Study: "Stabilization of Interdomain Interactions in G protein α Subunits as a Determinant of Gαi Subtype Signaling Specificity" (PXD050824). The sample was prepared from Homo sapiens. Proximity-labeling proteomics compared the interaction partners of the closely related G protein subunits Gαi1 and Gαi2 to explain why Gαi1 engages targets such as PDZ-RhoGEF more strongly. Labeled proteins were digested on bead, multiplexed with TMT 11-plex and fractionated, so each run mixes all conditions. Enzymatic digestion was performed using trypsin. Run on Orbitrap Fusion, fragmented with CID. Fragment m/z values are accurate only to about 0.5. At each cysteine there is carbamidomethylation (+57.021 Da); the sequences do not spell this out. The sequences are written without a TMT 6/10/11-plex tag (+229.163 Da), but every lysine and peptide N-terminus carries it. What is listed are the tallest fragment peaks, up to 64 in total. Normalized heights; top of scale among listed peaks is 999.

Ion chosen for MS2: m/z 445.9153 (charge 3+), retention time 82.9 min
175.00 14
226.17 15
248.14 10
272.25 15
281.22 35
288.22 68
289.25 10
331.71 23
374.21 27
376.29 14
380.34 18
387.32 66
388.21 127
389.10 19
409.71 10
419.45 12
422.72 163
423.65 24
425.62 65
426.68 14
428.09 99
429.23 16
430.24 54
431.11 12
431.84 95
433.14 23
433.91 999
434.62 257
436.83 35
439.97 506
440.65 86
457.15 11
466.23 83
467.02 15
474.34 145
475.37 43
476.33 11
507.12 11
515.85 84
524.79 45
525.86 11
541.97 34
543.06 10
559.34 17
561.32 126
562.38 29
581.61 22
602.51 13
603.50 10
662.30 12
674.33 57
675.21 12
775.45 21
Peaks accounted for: 288.22 y2 +LR | 387.32 y3 +V | 474.34 y4 +S | 561.32 y5 +S | 281.22 y5++ | 331.71 y6++ +T | 430.24 b2 +VT | 674.33 b4 +ED | 775.45 b5 +T | 388.21 b5++ | 431.84 b6++ +S | 524.79 b8++ +SV | 422.72 b6-H2O++ | 466.23 b7-H2O++ | 515.85 b8-H2O++ | 439.97 precursor-H2O+++ | 431.11 b2 M+1 | 562.38 y5 M+1 | 675.21 b4 M+1
Best match: VTEDTSSVLR (99%)
Formula: C53[13C]4H99N14[15N]O21
Share of listed intensity explained: 47%
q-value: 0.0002
Protein match: Propionyl-CoA carboxylase alpha chain, mitochondrial (PCCA, P05165)
Organism: Homo sapiens
Neutral mass: 1334.724 Da
Order taken from the database: V1-T2, E3-D4, L9-R10